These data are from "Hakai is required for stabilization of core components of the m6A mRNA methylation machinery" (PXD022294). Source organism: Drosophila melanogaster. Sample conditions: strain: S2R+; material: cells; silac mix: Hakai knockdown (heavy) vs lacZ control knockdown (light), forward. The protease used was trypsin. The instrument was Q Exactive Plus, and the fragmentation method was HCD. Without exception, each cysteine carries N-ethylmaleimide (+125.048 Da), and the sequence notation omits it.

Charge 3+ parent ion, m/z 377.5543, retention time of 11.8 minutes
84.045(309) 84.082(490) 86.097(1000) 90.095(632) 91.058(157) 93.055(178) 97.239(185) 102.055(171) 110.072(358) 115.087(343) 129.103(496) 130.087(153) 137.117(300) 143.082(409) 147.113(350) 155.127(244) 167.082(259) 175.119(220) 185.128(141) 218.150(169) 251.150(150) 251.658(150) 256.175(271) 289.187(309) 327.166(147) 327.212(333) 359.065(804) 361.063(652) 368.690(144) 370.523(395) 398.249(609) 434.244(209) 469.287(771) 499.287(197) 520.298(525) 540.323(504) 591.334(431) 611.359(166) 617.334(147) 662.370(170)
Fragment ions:
- 469.287: y5
- 398.249: y4
- 520.298: b5
- 540.323: y6
- 591.334: b6
- 327.212: y3
- 84.045: Imm-Q-NH3
- 137.117: y1-H2O
- 256.175: y2
- 155.127: y1
- 662.370: b7
- 611.359: y7
- 327.166: int PSAA
Shortlist:
1. K(+8.01)QPSAAAAAATK(+8.01) | 99%
Modified residues: a heavy SILAC label on K1 and a heavy SILAC label on K12; Formula: C35[13C]12H83N11[15N]4O16; Precursor mass error: -1.4 ppm; Cleavages seen: 7 of 11; Protein: LD07162p (vig, Q9V426); Position in protein: 41-52; Observed mass: 1129.641 Da; Residues whose order the peaks leave open: K1-A5